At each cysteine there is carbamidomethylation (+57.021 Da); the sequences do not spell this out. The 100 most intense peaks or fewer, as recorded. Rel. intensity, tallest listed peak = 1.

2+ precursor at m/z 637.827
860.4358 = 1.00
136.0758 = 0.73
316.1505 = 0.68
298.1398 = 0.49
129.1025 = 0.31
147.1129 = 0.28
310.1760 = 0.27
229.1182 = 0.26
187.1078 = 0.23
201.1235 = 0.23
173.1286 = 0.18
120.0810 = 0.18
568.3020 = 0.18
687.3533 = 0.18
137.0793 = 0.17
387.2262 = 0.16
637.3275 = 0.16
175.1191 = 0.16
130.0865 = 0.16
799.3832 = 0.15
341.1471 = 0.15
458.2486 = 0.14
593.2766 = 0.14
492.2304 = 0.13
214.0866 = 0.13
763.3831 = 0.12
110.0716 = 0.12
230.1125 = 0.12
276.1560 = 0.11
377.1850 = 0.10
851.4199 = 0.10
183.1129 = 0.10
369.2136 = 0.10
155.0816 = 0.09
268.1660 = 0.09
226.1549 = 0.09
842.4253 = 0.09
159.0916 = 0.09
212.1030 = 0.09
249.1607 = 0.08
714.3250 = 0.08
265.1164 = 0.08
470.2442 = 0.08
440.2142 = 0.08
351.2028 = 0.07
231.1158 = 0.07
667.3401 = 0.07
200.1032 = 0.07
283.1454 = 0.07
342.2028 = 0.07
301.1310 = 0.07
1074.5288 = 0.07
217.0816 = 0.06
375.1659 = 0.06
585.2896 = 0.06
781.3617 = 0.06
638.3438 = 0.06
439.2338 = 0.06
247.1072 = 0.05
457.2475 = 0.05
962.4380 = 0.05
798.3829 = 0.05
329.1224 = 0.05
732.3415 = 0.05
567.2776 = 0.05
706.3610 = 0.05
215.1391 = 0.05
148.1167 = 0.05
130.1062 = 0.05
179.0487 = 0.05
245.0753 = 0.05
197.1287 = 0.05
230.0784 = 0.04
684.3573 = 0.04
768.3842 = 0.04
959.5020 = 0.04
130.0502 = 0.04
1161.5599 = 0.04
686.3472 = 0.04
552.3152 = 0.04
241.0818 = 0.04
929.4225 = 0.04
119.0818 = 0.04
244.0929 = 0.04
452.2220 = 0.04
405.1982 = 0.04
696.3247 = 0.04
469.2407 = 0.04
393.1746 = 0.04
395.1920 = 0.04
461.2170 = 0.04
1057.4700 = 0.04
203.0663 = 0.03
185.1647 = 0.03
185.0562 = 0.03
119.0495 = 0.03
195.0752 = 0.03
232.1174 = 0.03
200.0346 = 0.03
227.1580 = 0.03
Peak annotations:
147.1129: y1 +K
276.1560: y2 +E
405.1982: y3 +E
492.2304: y4 +S
593.2766: y5 +T
706.3610: y6 +L
763.3831: y7 +G
860.4358: y8 +P
959.5020: y9 +V
1074.5288: y10 +D
1161.5599: y11 +S
201.1235: b2 +LS
316.1505: b3 +D
129.1025: y1-H2O
130.0865: y1-NH3
842.4253: y8-H2O
183.1129: b2-H2O
298.1398: b3-H2O
173.1286: a2
268.1660: int. PGL
369.2136: int. PGLT
585.2896: int. PGLTSE
130.1062: y1-H2O M+1
148.1167: y1 M+1
Best match: LSDVPGLTSEEK (0.99)
Mods: none | Elemental formula: C54H91N13O22 | Intensity explained: 41% | Bond coverage: 11 of 11 | Measured neutral mass: 1273.639 Da | Residues the ladder does not order: none

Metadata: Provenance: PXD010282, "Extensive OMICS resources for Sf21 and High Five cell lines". Species listed for the study: Spodoptera frugiperda and Trichoplusia ni. Conditions of this sample: strain: Sf21; material: cells; extract: tryptic peptides, high pH reversed-phase prefractionated; method: MaxQuant Andromeda peak list, HCD FTMS. Enzyme: trypsin. Note that fragments of known charge are reported as if singly charged.